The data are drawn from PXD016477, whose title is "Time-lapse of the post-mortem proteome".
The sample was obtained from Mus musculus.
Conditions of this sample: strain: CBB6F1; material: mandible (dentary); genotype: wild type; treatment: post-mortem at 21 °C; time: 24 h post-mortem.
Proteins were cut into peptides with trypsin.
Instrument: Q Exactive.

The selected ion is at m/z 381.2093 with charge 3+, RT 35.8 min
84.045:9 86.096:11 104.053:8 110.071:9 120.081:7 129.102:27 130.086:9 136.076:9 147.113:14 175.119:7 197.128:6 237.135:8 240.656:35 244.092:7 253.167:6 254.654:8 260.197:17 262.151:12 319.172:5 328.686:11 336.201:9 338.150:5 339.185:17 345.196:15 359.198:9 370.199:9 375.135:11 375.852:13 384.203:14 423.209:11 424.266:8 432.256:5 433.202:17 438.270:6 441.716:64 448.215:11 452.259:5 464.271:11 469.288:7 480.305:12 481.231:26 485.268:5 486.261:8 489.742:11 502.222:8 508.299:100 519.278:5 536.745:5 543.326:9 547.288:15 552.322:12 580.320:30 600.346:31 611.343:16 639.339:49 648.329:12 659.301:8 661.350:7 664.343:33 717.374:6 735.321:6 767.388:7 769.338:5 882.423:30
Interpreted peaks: 84.05 (Imm-Q-17) | 86.10 (Imm-L/I) | 104.05 (Imm-M) | 110.07 (Imm-H) | 129.10 (y1-18) | 130.09 (y1-17) | 147.11 (y1) | 244.09 (internal QD) | 253.17 (b2-17) | 254.65 (b4^2) | 260.20 (y2) | 375.14 (internal MQD) | 384.20 (b6^2) | 433.20 (b7-17^2) | 441.72 (b7^2) | 480.31 (a4) | 485.27 (y4-18) | 486.26 (y4-17) | 489.74 (b8-17^2) | 508.30 (b4) | 611.34 (a5) | 639.34 (b5) | 882.42 (b7)
Peptide call: IRTHMQDLK
Est. probability: 98%
PTMs: none | Calculated monoisotopic mass: 1140.6074 Da | Intensity explained: 50% | Bond coverage: 5 of 8 | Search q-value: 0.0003 | From protein: Septin-7 (Septin7, O55131) | Taxon: Mus musculus | Cleavage: one end was not made by the enzyme | Order taken from the database: I1-H4